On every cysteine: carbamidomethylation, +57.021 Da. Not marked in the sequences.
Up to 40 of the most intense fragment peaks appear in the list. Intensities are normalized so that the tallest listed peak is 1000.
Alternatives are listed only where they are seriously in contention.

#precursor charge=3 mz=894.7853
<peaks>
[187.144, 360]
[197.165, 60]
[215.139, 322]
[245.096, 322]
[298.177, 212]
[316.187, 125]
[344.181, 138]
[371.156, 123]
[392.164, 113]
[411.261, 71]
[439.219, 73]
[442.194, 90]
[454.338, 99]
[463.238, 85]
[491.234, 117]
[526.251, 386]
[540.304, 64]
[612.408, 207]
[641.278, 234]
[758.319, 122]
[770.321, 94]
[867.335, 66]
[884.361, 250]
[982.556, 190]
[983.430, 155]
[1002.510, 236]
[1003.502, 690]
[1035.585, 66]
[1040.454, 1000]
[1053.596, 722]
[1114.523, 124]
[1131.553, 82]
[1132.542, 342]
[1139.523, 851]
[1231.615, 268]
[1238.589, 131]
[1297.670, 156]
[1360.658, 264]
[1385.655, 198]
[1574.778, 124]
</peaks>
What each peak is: 245.096 -> int PM[Oxidation], 371.156 -> int PSAD, 392.164 -> int PM[Oxidation]F, 439.219 -> y3+, 442.194 -> int PSADA, 454.338 -> b4+, 491.234 -> int PM[Oxidation]FV, 526.251 -> y4+, 612.408 -> b6+, 641.278 -> y5+, 770.321 -> y6+, 867.335 -> y7-NH3+, 884.361 -> y7+, 982.556 -> b10+, 983.430 -> y8+, 1035.585 -> b11-H2O+, 1040.454 -> y9+, 1053.596 -> b11+, 1139.523 -> y10+, 1238.589 -> y11+, 1297.670 -> b13+, 1385.655 -> y12+
Rank 1: KVIISAPSADAPM[Oxidation]FVVGVNEN[Deamidated]SYEK (0.65) or KVIISAPSADAP[Oxidation]MFVVGVNEN[Deamidated]SYEK (0.30)
Precursor neutral mass: 2681.334 Da

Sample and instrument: Organism: Schistosoma mansoni. Digestion: trypsin.